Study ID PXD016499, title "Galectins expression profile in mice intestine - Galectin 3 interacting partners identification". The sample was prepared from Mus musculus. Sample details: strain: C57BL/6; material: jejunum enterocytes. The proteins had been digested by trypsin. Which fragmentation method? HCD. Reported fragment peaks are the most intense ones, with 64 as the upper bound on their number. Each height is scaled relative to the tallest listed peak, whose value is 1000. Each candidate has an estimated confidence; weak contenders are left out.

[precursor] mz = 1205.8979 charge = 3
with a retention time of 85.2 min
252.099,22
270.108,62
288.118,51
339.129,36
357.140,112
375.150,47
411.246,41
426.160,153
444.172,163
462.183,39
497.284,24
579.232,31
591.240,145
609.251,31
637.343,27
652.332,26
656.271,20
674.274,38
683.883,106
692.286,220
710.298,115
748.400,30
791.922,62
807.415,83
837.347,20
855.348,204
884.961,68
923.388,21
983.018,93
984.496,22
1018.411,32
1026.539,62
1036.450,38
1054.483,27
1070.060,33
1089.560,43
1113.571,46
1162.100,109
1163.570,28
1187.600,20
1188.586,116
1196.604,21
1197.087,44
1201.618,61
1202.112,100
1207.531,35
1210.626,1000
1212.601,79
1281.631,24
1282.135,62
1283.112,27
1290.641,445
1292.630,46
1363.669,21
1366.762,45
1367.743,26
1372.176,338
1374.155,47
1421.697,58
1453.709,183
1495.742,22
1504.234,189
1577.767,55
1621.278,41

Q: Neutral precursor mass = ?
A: 3614.672 Da, found by subtracting 1.00728 from the m/z and multiplying the difference by 3.

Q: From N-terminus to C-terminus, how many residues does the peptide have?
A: The peptide is 31 residues long.

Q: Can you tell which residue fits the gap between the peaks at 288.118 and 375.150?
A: Observed difference: 87.032. Matching residue: serine (S). Residue mass: 87.032.

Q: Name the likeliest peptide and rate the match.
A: [Acetyl]-ASSSSFTYYC[Carbamidomethyl]PPSSSPVWSEPLYSLRPEHVR 99%

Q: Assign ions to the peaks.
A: b3-H2O+ (270.108); b3+ (288.118); b4-H2O+ (357.140); b4+ (375.150); y3+ (411.246); b5-H2O+ (444.172); b5+ (462.183); y8++ (497.284); b6-H2O+ (591.240); b6+ (609.251); y5+ (637.343); y11++ (683.883); b7-H2O+ (692.286); b7+ (710.298); y12++ (748.400); y13++ (791.922); b8-H2O+ (855.348); y14++ (884.961); y16++ (983.018); b9-H2O+ (1018.411); y17++ (1026.539); y18++ (1070.060); y19++ (1113.571); y20++ (1162.100); y21-H2O++ (1201.618); y21-NH3++ (1202.112); y21++ (1210.626); y22-H2O++ (1281.631); y22-NH3++ (1282.135); y22++ (1290.641); y23-NH3++ (1363.669); y11+ (1366.762); y23++ (1372.176); y24++ (1453.709); y25++ (1504.234); y26++ (1577.767); y27++ (1621.278)

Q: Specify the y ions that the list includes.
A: y3, y5, y8, y11, y12, y13, y14, y16, y17, y18, y19, y20, y21, y22, y23, y24, y25, y26 and y27.

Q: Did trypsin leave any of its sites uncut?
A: No, none.

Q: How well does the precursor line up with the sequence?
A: With a calculated m/z of 1205.8998, the error comes to -1.6 ppm.